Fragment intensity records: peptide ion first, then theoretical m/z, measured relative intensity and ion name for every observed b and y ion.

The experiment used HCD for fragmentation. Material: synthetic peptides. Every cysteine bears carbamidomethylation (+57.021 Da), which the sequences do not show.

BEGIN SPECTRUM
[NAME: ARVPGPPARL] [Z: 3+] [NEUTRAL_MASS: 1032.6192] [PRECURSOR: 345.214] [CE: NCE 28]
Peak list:
m/z: 132.102 Int.: 14 [y1],
m/z: 228.146 Int.: 141 [b2],
m/z: 228.650 Int.: 19 [y4^2],
m/z: 241.148 Int.: 4 [b5^2],
m/z: 277.176 Int.: 39 [y5^2],
m/z: 288.203 Int.: 19 [y2],
m/z: 289.674 Int.: 2 [b6^2],
m/z: 327.214 Int.: 190 [b3],
m/z: 359.240 Int.: 52 [y3],
m/z: 424.267 Int.: 10 [b4],
m/z: 456.293 Int.: 965 [y4],
m/z: 481.288 Int.: 1000 [b5],
m/z: 553.346 Int.: 61 [y5],
m/z: 610.367 Int.: 36 [y6]
END SPECTRUM

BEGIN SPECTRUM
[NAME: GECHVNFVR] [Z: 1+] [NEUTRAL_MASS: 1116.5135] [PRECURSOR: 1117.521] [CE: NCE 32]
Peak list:
m/z: 175.119 Int.: 274 [y1],
m/z: 274.187 Int.: 67 [y2],
m/z: 347.102 Int.: 25 [b3],
m/z: 421.256 Int.: 116 [y3],
m/z: 484.161 Int.: 353 [b4],
m/z: 535.299 Int.: 127 [y4],
m/z: 583.229 Int.: 707 [b5],
m/z: 634.367 Int.: 112 [y5],
m/z: 697.272 Int.: 316 [b6],
m/z: 771.426 Int.: 169 [y6],
m/z: 844.341 Int.: 618 [b7],
m/z: 931.457 Int.: 1000 [y7],
m/z: 943.409 Int.: 896 [b8]
END SPECTRUM

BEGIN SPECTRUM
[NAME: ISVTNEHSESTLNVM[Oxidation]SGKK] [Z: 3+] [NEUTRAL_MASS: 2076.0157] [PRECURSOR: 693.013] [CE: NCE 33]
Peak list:
m/z: 147.113 Int.: 417 [y1],
m/z: 201.123 Int.: 616 [b2],
m/z: 419.261 Int.: 257 [y4],
m/z: 566.297 Int.: 347 [y5],
m/z: 665.365 Int.: 125 [y6],
m/z: 717.356 Int.: 319 [y13^2],
m/z: 779.408 Int.: 353 [y7],
m/z: 781.878 Int.: 81 [y14^2],
m/z: 838.899 Int.: 83 [y15^2],
m/z: 889.423 Int.: 783 [y16^2],
m/z: 938.957 Int.: 692 [y17^2],
m/z: 982.473 Int.: 1000 [y18^2],
m/z: 1080.572 Int.: 95 [y10],
m/z: 1296.646 Int.: 93 [y12]
END SPECTRUM

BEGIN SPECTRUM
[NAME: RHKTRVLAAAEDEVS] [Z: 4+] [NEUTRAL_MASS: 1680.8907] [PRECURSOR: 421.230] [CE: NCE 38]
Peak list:
m/z: 106.050 Int.: 444 [y1],
m/z: 205.118 Int.: 65 [y2],
m/z: 294.167 Int.: 21 [b2],
m/z: 340.209 Int.: 41 [b5^2],
m/z: 446.285 Int.: 69 [b7^2],
m/z: 481.804 Int.: 172 [b8^2],
m/z: 493.267 Int.: 38 [b13^3],
m/z: 517.323 Int.: 463 [b9^2],
m/z: 552.841 Int.: 399 [b10^2],
m/z: 617.362 Int.: 322 [b11^2],
m/z: 674.876 Int.: 1000 [b12^2],
m/z: 739.397 Int.: 70 [b13^2]
END SPECTRUM

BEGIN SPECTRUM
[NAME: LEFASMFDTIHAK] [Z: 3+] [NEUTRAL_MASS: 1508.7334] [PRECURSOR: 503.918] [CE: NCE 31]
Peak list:
m/z: 147.113 Int.: 152 [y1],
m/z: 218.150 Int.: 207 [y2],
m/z: 243.134 Int.: 171 [b2],
m/z: 285.174 Int.: 65 [y5^2],
m/z: 342.687 Int.: 43 [y6^2],
m/z: 355.209 Int.: 728 [y3],
m/z: 390.202 Int.: 58 [b3],
m/z: 416.222 Int.: 180 [y7^2],
m/z: 461.239 Int.: 42 [b4],
m/z: 468.293 Int.: 233 [y4],
m/z: 481.742 Int.: 129 [y8^2],
m/z: 525.258 Int.: 224 [y9^2],
m/z: 548.271 Int.: 68 [b5],
m/z: 560.776 Int.: 145 [y10^2],
m/z: 569.341 Int.: 511 [y5],
m/z: 634.311 Int.: 130 [y11^2],
m/z: 679.312 Int.: 85 [b6],
m/z: 684.367 Int.: 903 [y6],
m/z: 698.832 Int.: 109 [y12^2],
m/z: 831.436 Int.: 1000 [y7],
m/z: 941.407 Int.: 42 [b8],
m/z: 962.476 Int.: 308 [y8],
m/z: 1049.508 Int.: 529 [y9],
m/z: 1120.546 Int.: 344 [y10]
END SPECTRUM

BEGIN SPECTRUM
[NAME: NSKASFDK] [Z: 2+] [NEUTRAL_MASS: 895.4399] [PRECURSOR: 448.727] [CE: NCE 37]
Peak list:
m/z: 147.113 Int.: 531 [y1],
m/z: 202.082 Int.: 99 [b2],
m/z: 262.140 Int.: 554 [y2],
m/z: 330.177 Int.: 45 [b3],
m/z: 348.190 Int.: 96 [y6^2],
m/z: 391.706 Int.: 164 [y7^2],
m/z: 401.214 Int.: 99 [b4],
m/z: 409.208 Int.: 250 [y3],
m/z: 488.246 Int.: 48 [b5],
m/z: 496.240 Int.: 451 [y4],
m/z: 567.277 Int.: 1000 [y5],
m/z: 635.315 Int.: 9 [b6],
m/z: 695.372 Int.: 357 [y6],
m/z: 750.342 Int.: 14 [b7],
m/z: 782.404 Int.: 269 [y7]
END SPECTRUM

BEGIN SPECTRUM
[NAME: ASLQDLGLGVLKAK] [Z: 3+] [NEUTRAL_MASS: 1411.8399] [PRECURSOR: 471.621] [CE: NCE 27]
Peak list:
m/z: 147.113 Int.: 135 [y1],
m/z: 159.076 Int.: 382 [b2],
m/z: 218.150 Int.: 140 [y2],
m/z: 308.213 Int.: 214 [y6^2],
m/z: 346.245 Int.: 91 [y3],
m/z: 364.755 Int.: 55 [y7^2],
m/z: 393.266 Int.: 193 [y8^2],
m/z: 449.808 Int.: 235 [y9^2],
m/z: 459.329 Int.: 272 [y4],
m/z: 507.321 Int.: 480 [y10^2],
m/z: 558.397 Int.: 94 [y5],
m/z: 571.351 Int.: 954 [y11^2],
m/z: 615.419 Int.: 534 [y6],
m/z: 627.893 Int.: 1000 [y12^2],
m/z: 671.409 Int.: 678 [y13^2],
m/z: 685.352 Int.: 125 [b7],
m/z: 785.524 Int.: 303 [y8],
m/z: 898.608 Int.: 87 [y9],
m/z: 1013.635 Int.: 217 [y10]
END SPECTRUM

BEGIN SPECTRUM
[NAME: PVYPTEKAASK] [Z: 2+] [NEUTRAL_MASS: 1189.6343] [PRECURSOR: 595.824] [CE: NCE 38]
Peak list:
m/z: 147.113 Int.: 66 [y1],
m/z: 197.128 Int.: 1000 [b2],
m/z: 234.145 Int.: 68 [y2],
m/z: 305.182 Int.: 46 [y3],
m/z: 360.192 Int.: 126 [b3],
m/z: 367.706 Int.: 12 [y7^2],
m/z: 376.219 Int.: 121 [y4],
m/z: 416.232 Int.: 260 [y8^2],
m/z: 457.245 Int.: 31 [b4],
m/z: 497.764 Int.: 103 [y9^2],
m/z: 504.314 Int.: 118 [y5],
m/z: 558.292 Int.: 7 [b5],
m/z: 633.357 Int.: 84 [y6],
m/z: 687.335 Int.: 10 [b6],
m/z: 734.404 Int.: 137 [y7],
m/z: 831.457 Int.: 590 [y8],
m/z: 886.467 Int.: 6 [b8],
m/z: 957.504 Int.: 9 [b9],
m/z: 994.520 Int.: 273 [y9],
m/z: 1044.536 Int.: 6 [b10],
m/z: 1093.589 Int.: 43 [y10]
END SPECTRUM

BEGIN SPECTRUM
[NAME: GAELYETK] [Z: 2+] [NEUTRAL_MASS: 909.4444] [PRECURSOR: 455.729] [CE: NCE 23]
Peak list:
m/z: 129.066 Int.: 827 [b2],
m/z: 147.113 Int.: 78 [y1],
m/z: 248.160 Int.: 395 [y2],
m/z: 258.108 Int.: 551 [b3],
m/z: 270.637 Int.: 61 [y4^2],
m/z: 327.179 Int.: 17 [y5^2],
m/z: 371.193 Int.: 134 [b4],
m/z: 377.203 Int.: 277 [y3],
m/z: 391.700 Int.: 142 [y6^2],
m/z: 427.219 Int.: 72 [y7^2],
m/z: 534.256 Int.: 30 [b5],
m/z: 540.266 Int.: 986 [y4],
m/z: 653.350 Int.: 977 [y5],
m/z: 663.298 Int.: 18 [b6],
m/z: 782.393 Int.: 1000 [y6]
END SPECTRUM

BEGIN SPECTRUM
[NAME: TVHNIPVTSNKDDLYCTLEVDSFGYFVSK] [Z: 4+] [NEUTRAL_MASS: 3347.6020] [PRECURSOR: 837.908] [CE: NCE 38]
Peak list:
m/z: 147.113 Int.: 230 [y1],
m/z: 201.123 Int.: 216 [b2],
m/z: 234.145 Int.: 491 [y2],
m/z: 331.685 Int.: 110 [b6^2],
m/z: 333.213 Int.: 272 [y3],
m/z: 338.182 Int.: 383 [b3],
m/z: 452.225 Int.: 812 [b4],
m/z: 480.282 Int.: 348 [y4],
m/z: 565.309 Int.: 1000 [b5],
m/z: 643.345 Int.: 131 [y5],
m/z: 662.362 Int.: 65 [b6],
m/z: 700.366 Int.: 350 [y6],
m/z: 711.355 Int.: 224 [b13^2],
m/z: 761.430 Int.: 183 [b7],
m/z: 767.897 Int.: 203 [b14^2],
m/z: 847.435 Int.: 124 [y7],
m/z: 849.428 Int.: 86 [b15^2],
m/z: 862.478 Int.: 70 [b8],
m/z: 934.467 Int.: 237 [y8],
m/z: 1049.494 Int.: 272 [y9],
m/z: 1063.553 Int.: 179 [b10],
m/z: 1148.562 Int.: 116 [y10],
m/z: 1277.605 Int.: 135 [y11]
END SPECTRUM

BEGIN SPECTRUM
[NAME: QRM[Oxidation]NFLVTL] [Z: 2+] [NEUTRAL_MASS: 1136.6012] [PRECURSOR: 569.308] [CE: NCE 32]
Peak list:
m/z: 132.102 Int.: 196 [y1],
m/z: 233.150 Int.: 1000 [y2],
m/z: 273.626 Int.: 37 [b4^2],
m/z: 332.218 Int.: 34 [y3],
m/z: 347.160 Int.: 408 [b5^2],
m/z: 403.703 Int.: 135 [b6^2],
m/z: 453.237 Int.: 21 [b7^2],
m/z: 503.761 Int.: 42 [b8^2],
m/z: 546.245 Int.: 140 [b4],
m/z: 693.314 Int.: 485 [b5],
m/z: 806.398 Int.: 845 [b6],
m/z: 905.466 Int.: 737 [b7],
m/z: 1006.514 Int.: 42 [b8]
END SPECTRUM

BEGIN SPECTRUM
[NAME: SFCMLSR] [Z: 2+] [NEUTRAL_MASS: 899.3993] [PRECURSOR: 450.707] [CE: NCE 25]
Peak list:
m/z: 175.119 Int.: 89 [y1],
m/z: 235.108 Int.: 207 [b2],
m/z: 262.151 Int.: 126 [y2],
m/z: 333.657 Int.: 312 [y5^2],
m/z: 375.235 Int.: 151 [y3],
m/z: 395.138 Int.: 101 [b3],
m/z: 407.191 Int.: 91 [y6^2],
m/z: 506.276 Int.: 309 [y4],
m/z: 666.306 Int.: 1000 [y5],
m/z: 813.375 Int.: 21 [y6]
END SPECTRUM

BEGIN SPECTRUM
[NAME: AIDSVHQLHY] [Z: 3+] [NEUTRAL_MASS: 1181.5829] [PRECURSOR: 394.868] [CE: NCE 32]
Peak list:
m/z: 182.081 Int.: 300 [y1],
m/z: 185.128 Int.: 201 [b2],
m/z: 319.140 Int.: 1000 [y2],
m/z: 349.174 Int.: 905 [y5^2],
m/z: 387.187 Int.: 73 [b4],
m/z: 398.709 Int.: 210 [y6^2],
m/z: 432.224 Int.: 327 [y3],
m/z: 442.225 Int.: 214 [y7^2],
m/z: 499.738 Int.: 504 [y8^2],
m/z: 556.280 Int.: 43 [y9^2],
m/z: 560.283 Int.: 323 [y4],
m/z: 697.342 Int.: 744 [y5],
m/z: 796.410 Int.: 86 [y6],
m/z: 883.442 Int.: 60 [y7],
m/z: 998.469 Int.: 84 [y8]
END SPECTRUM